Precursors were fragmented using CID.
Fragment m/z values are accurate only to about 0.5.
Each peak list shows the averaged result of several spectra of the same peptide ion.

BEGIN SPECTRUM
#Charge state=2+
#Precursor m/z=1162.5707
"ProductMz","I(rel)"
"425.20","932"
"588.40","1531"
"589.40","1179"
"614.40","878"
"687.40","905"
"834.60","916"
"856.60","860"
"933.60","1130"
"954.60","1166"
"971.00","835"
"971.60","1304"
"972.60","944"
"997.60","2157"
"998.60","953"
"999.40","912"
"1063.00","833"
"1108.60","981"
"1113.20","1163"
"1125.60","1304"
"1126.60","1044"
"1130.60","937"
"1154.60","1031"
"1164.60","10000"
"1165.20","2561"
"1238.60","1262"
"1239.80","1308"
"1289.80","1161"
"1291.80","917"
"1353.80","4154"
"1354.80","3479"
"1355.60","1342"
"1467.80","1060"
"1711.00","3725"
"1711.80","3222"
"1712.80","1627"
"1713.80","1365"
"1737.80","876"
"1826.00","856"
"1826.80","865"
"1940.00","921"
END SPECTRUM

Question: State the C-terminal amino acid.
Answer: Lysine (K)

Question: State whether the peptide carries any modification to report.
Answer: Yes, it carries oxidation on M14.

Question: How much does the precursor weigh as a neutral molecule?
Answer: Using (m/z − 1.00728) × 2, the mass is 2323.127 Da.

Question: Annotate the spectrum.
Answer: 425.20 y3 +MFK | 588.40 y4 +Y | 687.40 y5 +V | 834.60 y6 +M[+15.9949] | 997.60 y7 +Y | 1125.60 y8 +Q | 1238.60 y9 +L | 1353.80 y10 +D | 1711.00 y13 +PFI | 1826.00 y14 +D | 1940.00 y15 +N | 1113.20 y18++ +TAI | 614.40 b6 | 971.60 b9 +PFI | 1108.60 y8-NH3 | 954.60 b9-NH3 | 972.60 b9 iso1 | 998.60 y7 iso1 | 1126.60 y8 iso1 | 1354.80 y10 iso1 | 1711.80 y13 iso1 | 1826.80 y14 iso1

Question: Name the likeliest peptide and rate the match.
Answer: VTAINDPFIDLQYM[+15.9949]VYMFK (very strong, 99%)